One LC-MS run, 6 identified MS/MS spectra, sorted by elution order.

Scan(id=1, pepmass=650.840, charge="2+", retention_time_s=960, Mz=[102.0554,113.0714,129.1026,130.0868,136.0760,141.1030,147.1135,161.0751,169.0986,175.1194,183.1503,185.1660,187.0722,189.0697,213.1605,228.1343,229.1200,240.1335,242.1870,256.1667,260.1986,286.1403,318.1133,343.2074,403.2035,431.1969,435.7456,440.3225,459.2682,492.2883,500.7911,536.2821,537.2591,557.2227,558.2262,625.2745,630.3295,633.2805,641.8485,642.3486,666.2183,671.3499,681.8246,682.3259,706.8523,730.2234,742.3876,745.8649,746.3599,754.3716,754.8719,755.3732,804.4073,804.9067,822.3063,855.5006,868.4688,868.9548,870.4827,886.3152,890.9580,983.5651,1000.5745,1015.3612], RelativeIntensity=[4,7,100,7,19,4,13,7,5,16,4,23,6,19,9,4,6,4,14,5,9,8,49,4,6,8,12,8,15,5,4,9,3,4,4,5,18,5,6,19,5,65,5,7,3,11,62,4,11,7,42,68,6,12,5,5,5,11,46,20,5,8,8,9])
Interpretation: GMEIKAPDGQVR - 99%
Theoretical neutral mass: 1299.6605 Da | Backbone bonds with an ion: 7 of 11
Peak annotations:
imm. E: 102.0554
a2+: 161.0751
y1+: 175.1194
b2+: 189.0697
b3+: 318.1133
a4+: 403.2035
b4+: 431.1969
y8++: 435.7456
y4+: 459.2682
y9++: 492.2883
b6+: 630.3295
y6+: 671.3499
y7+: 742.3876
y8+: 870.4827
y9+: 983.5651

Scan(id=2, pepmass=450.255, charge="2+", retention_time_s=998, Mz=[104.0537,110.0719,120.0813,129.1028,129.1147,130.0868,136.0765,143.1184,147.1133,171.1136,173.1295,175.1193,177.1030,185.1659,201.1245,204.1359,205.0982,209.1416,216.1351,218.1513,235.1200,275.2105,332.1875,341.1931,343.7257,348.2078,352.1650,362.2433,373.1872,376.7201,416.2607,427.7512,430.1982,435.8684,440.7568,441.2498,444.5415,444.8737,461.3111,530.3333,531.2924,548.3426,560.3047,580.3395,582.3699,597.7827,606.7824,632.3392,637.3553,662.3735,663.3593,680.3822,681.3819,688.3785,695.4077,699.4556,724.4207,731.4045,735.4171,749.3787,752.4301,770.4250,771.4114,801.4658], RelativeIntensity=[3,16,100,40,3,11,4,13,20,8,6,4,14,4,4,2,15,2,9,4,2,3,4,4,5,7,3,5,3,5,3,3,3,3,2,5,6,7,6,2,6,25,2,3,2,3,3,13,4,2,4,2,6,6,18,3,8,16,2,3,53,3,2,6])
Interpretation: FGFSVSKK - 99%
Theoretical neutral mass: 898.4913 Da | Backbone bonds with an ion: 7 of 7
Peak annotations:
imm. F: 120.0813
y1-H2O+: 129.1028
y1-NH3+: 130.0868
y1+: 147.1133
a2+: 177.1030
b2+: 205.0982
internal SK: 216.1351
y2+: 275.2105
y6++: 348.2078
b3+: 352.1650
y3+: 362.2433
y7++: 376.7201
prec-H2O++: 441.2498
y4+: 461.3111
y5-H2O+: 530.3333
y5+: 548.3426
y6+: 695.4077
y7-NH3+: 735.4171
y7+: 752.4301

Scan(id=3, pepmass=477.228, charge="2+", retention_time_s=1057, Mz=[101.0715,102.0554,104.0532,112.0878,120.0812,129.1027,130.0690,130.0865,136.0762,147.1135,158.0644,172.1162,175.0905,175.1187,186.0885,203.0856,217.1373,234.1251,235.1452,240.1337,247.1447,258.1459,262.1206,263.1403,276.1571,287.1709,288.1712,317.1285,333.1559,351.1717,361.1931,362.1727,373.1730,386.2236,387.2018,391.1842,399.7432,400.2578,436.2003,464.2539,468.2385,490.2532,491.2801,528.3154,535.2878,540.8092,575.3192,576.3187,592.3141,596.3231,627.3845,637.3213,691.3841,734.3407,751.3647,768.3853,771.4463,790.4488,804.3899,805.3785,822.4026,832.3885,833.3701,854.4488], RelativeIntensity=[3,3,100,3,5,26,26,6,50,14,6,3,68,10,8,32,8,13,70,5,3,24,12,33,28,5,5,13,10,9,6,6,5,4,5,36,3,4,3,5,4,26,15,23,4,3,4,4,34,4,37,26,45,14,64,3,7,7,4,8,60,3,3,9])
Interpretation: MANFVDEK - 99%
Theoretical neutral mass: 952.4324 Da | Backbone bonds with an ion: 7 of 7
Peak annotations:
imm. E: 102.0554
imm. M: 104.0532
imm. F: 120.0812
y1-H2O+: 129.1027
y1-NH3+: 130.0865
y1+: 147.1135
a2+: 175.0905
internal AN: 186.0885
b2+: 203.0856
internal NF-CO: 234.1251
internal FV: 247.1447
y2-H2O+: 258.1459
internal NF: 262.1206
y2+: 276.1571
b3+: 317.1285
internal ANF: 333.1559
internal FVD: 362.1727
y3-H2O+: 373.1730
y3+: 391.1842
y4+: 490.2532
y5+: 637.3213
y6-NH3+: 734.3407
y6+: 751.3647
y7-H2O+: 804.3899
y7-NH3+: 805.3785
y7+: 822.4026
Another precursor seems to contribute: VYVGALGM[+15.9949]K/2 at m/z 477.26, with b2+ 263.1403, y3+ 351.1717, y4+ 464.2539, y6+ 592.3141, y7+ 691.3841, y8+ 854.4488

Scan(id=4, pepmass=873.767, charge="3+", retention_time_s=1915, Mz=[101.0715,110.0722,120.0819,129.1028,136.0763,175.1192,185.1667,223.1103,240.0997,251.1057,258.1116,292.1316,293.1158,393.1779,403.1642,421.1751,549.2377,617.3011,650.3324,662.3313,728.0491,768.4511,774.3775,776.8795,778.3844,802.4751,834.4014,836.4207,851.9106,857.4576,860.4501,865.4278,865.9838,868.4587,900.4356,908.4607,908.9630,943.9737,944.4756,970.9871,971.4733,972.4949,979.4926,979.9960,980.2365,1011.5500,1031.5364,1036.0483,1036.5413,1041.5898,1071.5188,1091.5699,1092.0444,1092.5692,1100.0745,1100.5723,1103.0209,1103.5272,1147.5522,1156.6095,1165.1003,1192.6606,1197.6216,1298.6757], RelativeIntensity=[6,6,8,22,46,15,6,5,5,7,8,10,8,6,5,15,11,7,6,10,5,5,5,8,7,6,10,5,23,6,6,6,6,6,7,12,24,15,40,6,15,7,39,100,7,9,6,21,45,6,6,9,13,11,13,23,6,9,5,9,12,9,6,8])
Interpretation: AGYEQIAAIFQETADNEKEHAKR - 99%
Theoretical neutral mass: 2618.2725 Da | Backbone bonds with an ion: 13 of 22
Peak annotations:
a2+: 101.0715
imm. H: 110.0722
imm. F: 120.0819
imm. Y: 136.0763
y1+: 175.1192
b3+: 292.1316
a4+: 393.1779
b4-H2O+: 403.1642
b4+: 421.1751
b5+: 549.2377
b6+: 662.3313
y6+: 768.4511
y13++: 778.3844
y14++: 851.9106
b9-NH3+: 900.4356
y15++: 908.4607
y15++ isotope: 908.9630
y16++: 943.9737
y17-NH3++: 970.9871
y17++: 979.4926
y8+: 1011.5500
y18++: 1036.0483
y18++ isotope: 1036.5413
y19-NH3++: 1091.5699
y19++: 1100.0745
y19++ isotope: 1100.5723
y10+: 1197.6216
y11+: 1298.6757

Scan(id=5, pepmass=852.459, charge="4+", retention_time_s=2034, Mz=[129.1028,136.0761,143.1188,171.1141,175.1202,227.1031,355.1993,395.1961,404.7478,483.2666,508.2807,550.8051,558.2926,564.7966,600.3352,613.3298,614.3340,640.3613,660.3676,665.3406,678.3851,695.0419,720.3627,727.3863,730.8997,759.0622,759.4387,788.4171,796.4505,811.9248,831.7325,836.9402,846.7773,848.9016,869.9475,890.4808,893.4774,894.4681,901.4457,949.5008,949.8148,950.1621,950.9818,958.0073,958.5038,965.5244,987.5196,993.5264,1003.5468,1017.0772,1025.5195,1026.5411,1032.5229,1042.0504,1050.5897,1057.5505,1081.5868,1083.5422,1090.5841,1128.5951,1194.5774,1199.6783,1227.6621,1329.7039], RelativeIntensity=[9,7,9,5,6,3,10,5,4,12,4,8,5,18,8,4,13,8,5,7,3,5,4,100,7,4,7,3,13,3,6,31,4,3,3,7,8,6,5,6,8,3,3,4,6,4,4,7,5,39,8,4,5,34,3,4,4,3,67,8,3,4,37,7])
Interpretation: GLGKFHPVEYVPPAELPDEEYPLILNTGRR - 90%
Theoretical neutral mass: 3405.7721 Da | Backbone bonds with an ion: 13 of 29
Peak annotations:
imm. Y: 136.0761
a2+: 143.1188
b2+: 171.1141
y1+: 175.1202
internal PPAE: 395.1961
b9++: 483.2666
internal PPAEL: 508.2807
y14+++: 558.2926
b10++: 564.7966
b11++: 614.3340
b6+: 640.3613
y18+++: 695.0419
y19+++: 727.3863
y12++: 730.8997
y13++: 788.4171
y14++: 836.9402
y15++: 893.4774
y16-NH3++: 949.5008
y16++: 958.0073
y16++ isotope: 958.5038
b9+: 965.5244
y17++: 993.5264
y18++: 1042.0504
y19-H2O++: 1081.5868
y19++: 1090.5841
b10+: 1128.5951
b11+: 1227.6621

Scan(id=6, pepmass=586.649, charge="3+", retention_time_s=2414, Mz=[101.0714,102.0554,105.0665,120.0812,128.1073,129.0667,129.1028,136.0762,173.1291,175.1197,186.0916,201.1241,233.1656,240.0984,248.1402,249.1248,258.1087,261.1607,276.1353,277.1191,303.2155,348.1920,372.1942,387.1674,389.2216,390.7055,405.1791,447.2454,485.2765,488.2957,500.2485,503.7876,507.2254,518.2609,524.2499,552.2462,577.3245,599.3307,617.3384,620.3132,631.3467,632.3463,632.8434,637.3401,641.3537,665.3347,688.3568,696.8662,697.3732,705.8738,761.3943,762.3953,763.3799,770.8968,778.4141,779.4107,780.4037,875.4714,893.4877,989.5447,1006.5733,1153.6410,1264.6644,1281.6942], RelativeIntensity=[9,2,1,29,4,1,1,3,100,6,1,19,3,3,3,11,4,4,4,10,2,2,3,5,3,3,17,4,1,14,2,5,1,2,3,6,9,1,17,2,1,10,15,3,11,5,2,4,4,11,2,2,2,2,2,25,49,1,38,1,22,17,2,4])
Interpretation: SIFEQFLLYEGQKR - 99%
Theoretical neutral mass: 1756.9148 Da | Backbone bonds with an ion: 11 of 13
Peak annotations:
imm. Q: 101.0714
imm. E: 102.0554
imm. F: 120.0812
imm. Y: 136.0762
a2+: 173.1291
y1+: 175.1197
b2+: 201.1241
internal IF-CO: 233.1656
internal EQ-H2O: 240.0984
internal QF-CO: 248.1402
internal FE-CO: 249.1248
internal EQ: 258.1087
internal IF: 261.1607
internal QF: 276.1353
internal FE: 277.1191
y2+: 303.2155
b3+: 348.1920
internal FEQ-H2O: 387.1674
internal QFL: 389.2216
y6++: 390.7055
internal FEQ: 405.1791
y7++: 447.2454
y4+: 488.2957
y8++: 503.7876
internal IFEQ: 518.2609
internal FEQF: 552.2462
y9++: 577.3245
y5-H2O+: 599.3307
y5+: 617.3384
y10-H2O++: 632.3463
y10-NH3++: 632.8434
y10++: 641.3537
y11-H2O++: 696.8662
y11-H2O++ isotope: 697.3732
y11++: 705.8738
y6-H2O+: 762.3953
y6-NH3+: 763.3799
y12-NH3++: 770.8968
y12++: 779.4107
y6+: 780.4037
y7-H2O+: 875.4714
y7+: 893.4877
y8-NH3+: 989.5447
y8+: 1006.5733
y9+: 1153.6410
y10-NH3+: 1264.6644
y10+: 1281.6942

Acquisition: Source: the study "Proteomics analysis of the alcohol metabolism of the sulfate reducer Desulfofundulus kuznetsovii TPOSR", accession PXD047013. The sample comes from Desulfofundulus sp. TPOSR. Sample details: strain: TPOSR (DSM 110707); genome: GCF_011393055.1; material: cells; treatment: lactate (20 mM) as electron donor; time: mid-exponential phase. The proteins underwent trypsin digestion. Instrument and fragmentation method: Orbitrap Exploris 480, HCD.